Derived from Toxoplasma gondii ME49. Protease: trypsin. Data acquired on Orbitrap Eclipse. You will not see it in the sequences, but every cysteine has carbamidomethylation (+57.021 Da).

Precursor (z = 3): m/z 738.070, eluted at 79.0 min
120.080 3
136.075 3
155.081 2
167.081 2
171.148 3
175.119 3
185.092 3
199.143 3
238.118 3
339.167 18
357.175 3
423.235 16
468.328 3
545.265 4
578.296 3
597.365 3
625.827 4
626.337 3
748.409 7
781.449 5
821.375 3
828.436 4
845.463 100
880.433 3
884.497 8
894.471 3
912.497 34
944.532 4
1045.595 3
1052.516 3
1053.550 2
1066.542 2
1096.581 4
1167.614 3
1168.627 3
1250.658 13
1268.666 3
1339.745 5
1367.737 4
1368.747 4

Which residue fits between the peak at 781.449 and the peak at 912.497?
The interval measures 131.048 and matches methionine (M), residue mass 131.040.

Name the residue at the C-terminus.
R (arginine).

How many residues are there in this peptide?
Number of residues: 20.

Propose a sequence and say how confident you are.
VVIREPSMPSATVPGLQFQR (99%)

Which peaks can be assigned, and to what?
y7: 845.463
b8: 912.497
y7++: 423.235
b12-H2O: 1250.658
a8: 884.497
y6: 748.409
a13: 1339.745
b7: 781.449
y7-NH3: 828.436
b13 13C: 1368.747
b10: 1096.581
b13: 1367.737
y8: 944.532
b12-H2O++: 625.827
b12: 1268.666
int. PS: 185.092
b5: 597.365
F immonium: 120.080
y1: 175.119
a2: 171.148
b11 13C: 1168.627
b2: 199.143
int. PSAT: 357.175
b11: 1167.614
b4: 468.328
y4: 578.296
int. PG: 155.081
int. PS-H2O: 167.081